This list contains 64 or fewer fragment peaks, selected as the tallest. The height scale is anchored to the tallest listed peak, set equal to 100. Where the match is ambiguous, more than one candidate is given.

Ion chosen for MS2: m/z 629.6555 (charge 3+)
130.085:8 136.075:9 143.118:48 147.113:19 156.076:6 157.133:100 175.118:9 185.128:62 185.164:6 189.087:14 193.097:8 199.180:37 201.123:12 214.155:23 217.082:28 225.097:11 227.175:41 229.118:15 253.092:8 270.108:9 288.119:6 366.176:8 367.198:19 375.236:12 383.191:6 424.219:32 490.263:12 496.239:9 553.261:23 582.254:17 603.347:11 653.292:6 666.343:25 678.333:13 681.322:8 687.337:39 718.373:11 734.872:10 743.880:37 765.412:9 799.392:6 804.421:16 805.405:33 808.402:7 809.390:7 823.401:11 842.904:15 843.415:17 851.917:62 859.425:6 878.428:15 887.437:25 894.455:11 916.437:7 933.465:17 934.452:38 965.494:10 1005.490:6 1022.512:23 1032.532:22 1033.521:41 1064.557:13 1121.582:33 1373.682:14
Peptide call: LASELDHVQEVLE(cam)GYK
Certainty: 0.50
Not ruled out: something unlisted 0.50
Measured neutral mass: 1885.945 Da
Ion assignments: 130.085 y1-NH3 | 136.075 imm. Y | 147.113 y1 | 157.133 a2 | 185.128 b2 | 189.087 SE-CO internal | 201.123 LD-CO internal | 217.082 SE internal | 225.097 DH-CO internal | 229.118 LD internal | 253.092 DH internal | 270.108 ASE-H2O internal | 288.119 ASE internal | 366.176 LDH internal | 367.198 y3 | 383.191 b4-H2O | 424.219 b8-H2O++ | 553.261 y4 | 666.343 y5 | 678.333 y11-H2O++ | 687.337 y11++ | 734.872 y12-H2O++ | 743.880 y12++ | 765.412 y6 | 799.392 y13-H2O++ | 808.402 y13++ | 842.904 y14-H2O++ | 851.917 y14++ | 878.428 y15-H2O++ | 887.437 y15++ | 894.455 y7 | 1005.490 y8-NH3 | 1022.512 y8 | 1121.582 y9

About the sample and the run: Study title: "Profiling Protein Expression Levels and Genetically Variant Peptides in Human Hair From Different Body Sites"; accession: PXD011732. The sample comes from Homo sapiens. Digestion protease: trypsin. Mass spectrometer Q Exactive, fragmentation HCD.